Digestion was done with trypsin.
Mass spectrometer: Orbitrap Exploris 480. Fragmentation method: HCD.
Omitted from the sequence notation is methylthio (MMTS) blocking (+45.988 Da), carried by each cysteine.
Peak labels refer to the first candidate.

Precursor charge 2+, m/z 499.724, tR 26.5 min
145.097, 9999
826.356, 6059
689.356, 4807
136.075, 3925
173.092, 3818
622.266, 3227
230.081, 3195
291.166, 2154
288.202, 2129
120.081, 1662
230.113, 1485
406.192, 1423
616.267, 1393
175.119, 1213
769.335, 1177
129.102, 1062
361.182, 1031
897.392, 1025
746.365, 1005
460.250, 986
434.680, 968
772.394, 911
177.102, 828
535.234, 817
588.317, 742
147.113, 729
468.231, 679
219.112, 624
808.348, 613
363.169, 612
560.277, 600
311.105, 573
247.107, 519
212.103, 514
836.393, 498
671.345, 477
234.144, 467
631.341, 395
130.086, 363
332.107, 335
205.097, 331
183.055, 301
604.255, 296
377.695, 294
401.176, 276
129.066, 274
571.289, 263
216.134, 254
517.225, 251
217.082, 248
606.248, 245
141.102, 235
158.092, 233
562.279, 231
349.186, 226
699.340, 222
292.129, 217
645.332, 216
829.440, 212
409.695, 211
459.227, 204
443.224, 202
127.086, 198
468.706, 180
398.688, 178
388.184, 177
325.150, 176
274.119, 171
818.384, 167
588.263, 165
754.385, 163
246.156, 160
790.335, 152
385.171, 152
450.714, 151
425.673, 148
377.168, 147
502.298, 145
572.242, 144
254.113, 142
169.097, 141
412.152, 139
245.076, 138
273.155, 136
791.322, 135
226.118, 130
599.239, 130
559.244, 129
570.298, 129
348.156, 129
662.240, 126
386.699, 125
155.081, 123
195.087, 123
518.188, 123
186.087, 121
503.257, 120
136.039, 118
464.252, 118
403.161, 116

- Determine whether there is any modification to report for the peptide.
  Modifications to report: none.

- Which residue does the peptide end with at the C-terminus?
  Lysine [K].

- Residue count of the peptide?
  10 residues.

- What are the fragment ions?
  147.113 y(1) | 234.144 y(2) | 291.166 y(3) | 406.192 y(4) | 535.234 y(5) | 622.266 y(6) | 769.335 y(7) | 385.171 y(7)^2 | 826.356 y(8) | 897.392 y(9) | 173.092 b(2) | 230.113 b(3) | 129.102 y(1)-H2O | 130.086 y(1)-NH3 | 216.134 y(2)-H2O | 273.155 y(3)-H2O | 388.184 y(4)-H2O | 517.225 y(5)-H2O | 604.255 y(6)-H2O | 808.348 y(8)-H2O | 155.081 b(2)-H2O | 212.103 b(3)-H2O | 145.097 a(2) | 129.066 int(AG) | 177.102 int(GF-CO) | 205.097 int(GF) | 217.082 int(SE) | 245.076 int(ED) | 274.119 int(GFS-H2O) | 292.129 int(GFS) | 332.107 int(SED) | 120.081 immonium F

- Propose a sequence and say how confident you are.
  {"TAGFSEDGSK": "99%"}
Further peaks fit a co-eluting peptide: YM(+15.99)TQVGER, charge 2, m/z 500.23; its peaks: 175.119 y(1) | 311.105 b(2) | 361.182 y(3) | 412.152 b(3) | 460.250 y(4) | 689.356 y(6) | 836.393 y(7)